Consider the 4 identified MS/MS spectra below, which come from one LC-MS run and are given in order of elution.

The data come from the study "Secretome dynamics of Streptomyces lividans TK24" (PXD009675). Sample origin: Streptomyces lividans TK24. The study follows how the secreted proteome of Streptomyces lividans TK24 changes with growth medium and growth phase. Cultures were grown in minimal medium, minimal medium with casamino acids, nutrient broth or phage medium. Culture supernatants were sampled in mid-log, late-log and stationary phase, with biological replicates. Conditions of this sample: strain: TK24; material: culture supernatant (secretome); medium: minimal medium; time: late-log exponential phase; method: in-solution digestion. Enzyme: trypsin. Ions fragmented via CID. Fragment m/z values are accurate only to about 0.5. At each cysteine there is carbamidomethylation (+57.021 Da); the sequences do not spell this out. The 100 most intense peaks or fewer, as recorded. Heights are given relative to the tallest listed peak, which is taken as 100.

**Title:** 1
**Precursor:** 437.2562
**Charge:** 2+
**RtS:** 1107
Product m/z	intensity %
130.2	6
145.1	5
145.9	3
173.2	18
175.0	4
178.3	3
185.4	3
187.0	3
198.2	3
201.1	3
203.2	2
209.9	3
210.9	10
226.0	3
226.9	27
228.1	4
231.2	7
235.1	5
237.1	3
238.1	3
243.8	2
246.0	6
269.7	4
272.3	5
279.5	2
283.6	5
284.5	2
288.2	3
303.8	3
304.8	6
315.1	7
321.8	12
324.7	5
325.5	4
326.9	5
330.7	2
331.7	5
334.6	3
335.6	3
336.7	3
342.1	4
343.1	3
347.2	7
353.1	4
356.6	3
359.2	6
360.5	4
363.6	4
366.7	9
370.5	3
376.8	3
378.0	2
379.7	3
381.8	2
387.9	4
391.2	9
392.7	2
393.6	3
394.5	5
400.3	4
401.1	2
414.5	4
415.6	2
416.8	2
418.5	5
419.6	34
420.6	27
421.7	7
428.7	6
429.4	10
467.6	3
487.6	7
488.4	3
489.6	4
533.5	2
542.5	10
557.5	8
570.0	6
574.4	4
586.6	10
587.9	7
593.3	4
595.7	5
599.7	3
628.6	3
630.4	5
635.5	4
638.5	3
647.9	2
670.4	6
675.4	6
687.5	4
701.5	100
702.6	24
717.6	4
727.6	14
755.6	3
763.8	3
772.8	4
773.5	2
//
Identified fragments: 586.6 y5, 701.5 y6 +D, 173.2 b2 +TA, 288.2 b3 +D, 727.6 b7, 702.6 y6 iso1
ID: TADVQLVK
Confidence: 99%
Molecular formula: C38H68N10O13; Source protein: N-acetylmuramoyl-L-alanine amidase (SLIV_27125, A0ABM5R7J6)

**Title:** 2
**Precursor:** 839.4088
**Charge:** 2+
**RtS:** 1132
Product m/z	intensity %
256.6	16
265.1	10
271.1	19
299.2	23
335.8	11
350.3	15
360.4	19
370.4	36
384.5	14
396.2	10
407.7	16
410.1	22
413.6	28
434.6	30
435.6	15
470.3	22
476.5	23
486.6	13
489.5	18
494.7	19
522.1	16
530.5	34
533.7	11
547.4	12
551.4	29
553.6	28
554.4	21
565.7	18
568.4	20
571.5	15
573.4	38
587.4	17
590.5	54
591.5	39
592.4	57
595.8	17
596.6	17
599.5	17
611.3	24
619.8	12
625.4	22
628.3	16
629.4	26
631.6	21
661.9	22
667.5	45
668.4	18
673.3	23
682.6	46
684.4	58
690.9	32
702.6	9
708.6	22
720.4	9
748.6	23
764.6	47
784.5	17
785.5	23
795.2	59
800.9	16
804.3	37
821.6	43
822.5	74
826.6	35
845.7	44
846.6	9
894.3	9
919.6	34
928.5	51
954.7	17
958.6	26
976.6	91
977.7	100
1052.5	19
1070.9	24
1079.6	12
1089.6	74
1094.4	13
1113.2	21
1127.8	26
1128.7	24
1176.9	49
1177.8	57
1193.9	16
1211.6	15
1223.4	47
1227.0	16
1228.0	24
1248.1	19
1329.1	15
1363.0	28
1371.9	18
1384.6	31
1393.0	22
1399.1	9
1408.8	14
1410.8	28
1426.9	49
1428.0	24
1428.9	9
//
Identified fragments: 590.5 y6, 748.6 y8 +SA, 976.6 y10 +NN, 1089.6 y11 +I, 1176.9 y12 +S, 702.6 b8, 958.6 y10-H2O, 299.2 b4-H2O, 684.4 b8-H2O
ID: GGSDNASINNSAGVTVSK
Confidence: 90%
Molecular formula: C66H112N22O29; Source protein: Lipoprotein (SLIV_13700, A0ABN4DSC4)

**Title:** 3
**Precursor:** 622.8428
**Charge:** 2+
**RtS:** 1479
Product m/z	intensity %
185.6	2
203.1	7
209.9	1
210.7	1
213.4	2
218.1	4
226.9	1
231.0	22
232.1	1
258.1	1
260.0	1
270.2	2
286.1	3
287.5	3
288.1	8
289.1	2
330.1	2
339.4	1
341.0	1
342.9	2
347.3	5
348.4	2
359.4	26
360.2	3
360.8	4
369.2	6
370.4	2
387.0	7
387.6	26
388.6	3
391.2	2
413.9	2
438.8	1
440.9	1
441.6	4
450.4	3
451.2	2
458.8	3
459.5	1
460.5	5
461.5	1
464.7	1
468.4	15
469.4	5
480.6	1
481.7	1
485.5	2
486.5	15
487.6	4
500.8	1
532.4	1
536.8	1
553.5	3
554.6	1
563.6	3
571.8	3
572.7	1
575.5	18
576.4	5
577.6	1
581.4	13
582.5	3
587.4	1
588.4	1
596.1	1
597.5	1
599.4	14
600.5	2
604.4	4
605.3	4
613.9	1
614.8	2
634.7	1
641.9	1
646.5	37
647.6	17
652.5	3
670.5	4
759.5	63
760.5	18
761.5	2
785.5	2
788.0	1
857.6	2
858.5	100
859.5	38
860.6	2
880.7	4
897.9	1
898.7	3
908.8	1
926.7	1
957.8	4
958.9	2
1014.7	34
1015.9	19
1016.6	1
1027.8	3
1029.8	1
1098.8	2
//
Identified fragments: 218.1 y2 +AK, 347.3 y3 +E, 460.5 y4 +L, 575.5 y5 +D, 646.5 y6 +A, 759.5 y7 +L, 858.5 y8 +V, 957.8 y9 +V, 1014.7 y10 +G, 231.0 b2 +TE, 288.1 b3 +G, 486.5 b5 +VV, 599.4 b6 +L, 670.5 b7 +A, 898.7 b9 +DL, 1027.8 b10 +E, 369.2 b4-H2O, 468.4 b5-H2O, 581.4 b6-H2O, 652.5 b7-H2O, 880.7 b9-H2O, 203.1 a2, 359.4 a4, 370.4 b4-H2O iso1, 461.5 y4 iso1, 469.4 b5-H2O iso1, 487.6 b5 iso1, 576.4 y5 iso1, 582.5 b6-H2O iso1, 600.5 b6 iso1, 647.6 y6 iso1, 760.5 y7 iso1, 859.5 y8 iso1, 958.9 y9 iso1, 1015.9 y10 iso1
ID: TEGVVLADLEAK
Confidence: 99%
Molecular formula: C54H93N13O20; Source protein: Htaa domain-containing protein (SLIV_26370, A0ABM5R7F8)

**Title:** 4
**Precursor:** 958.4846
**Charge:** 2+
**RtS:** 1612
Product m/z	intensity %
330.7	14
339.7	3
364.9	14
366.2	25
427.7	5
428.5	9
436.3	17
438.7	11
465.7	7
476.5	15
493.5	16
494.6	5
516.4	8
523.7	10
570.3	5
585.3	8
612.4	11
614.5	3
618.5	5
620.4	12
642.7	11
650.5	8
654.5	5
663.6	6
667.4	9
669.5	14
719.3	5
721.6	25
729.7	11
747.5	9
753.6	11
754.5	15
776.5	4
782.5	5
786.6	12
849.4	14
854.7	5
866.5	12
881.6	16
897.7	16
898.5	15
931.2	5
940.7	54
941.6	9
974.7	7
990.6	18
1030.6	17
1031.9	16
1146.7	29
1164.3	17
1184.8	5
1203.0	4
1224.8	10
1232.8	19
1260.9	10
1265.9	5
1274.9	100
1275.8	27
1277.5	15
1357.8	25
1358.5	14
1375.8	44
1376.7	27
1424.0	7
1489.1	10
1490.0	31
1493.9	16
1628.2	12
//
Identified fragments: 476.5 y4, 753.6 y7 +GGY, 1030.6 y10 +GGY, 1274.9 y12 +PF, 1375.8 y13 +T, 1489.1 y14 +I, 428.5 b5, 642.7 b7 +IT, 1357.8 y13-H2O, 523.7 b6-H2O, 721.6 b8-H2O, 1203.0 b13-H2O, 614.5 a7, 1275.8 y12 iso1, 1376.7 y13 iso1
ID: VVGATITPFGGYGGYTEAR
Confidence: 90%
Molecular formula: C87H130N22O27; Source protein: Secreted protein (SLIV_23230, A0ABN4DXZ7)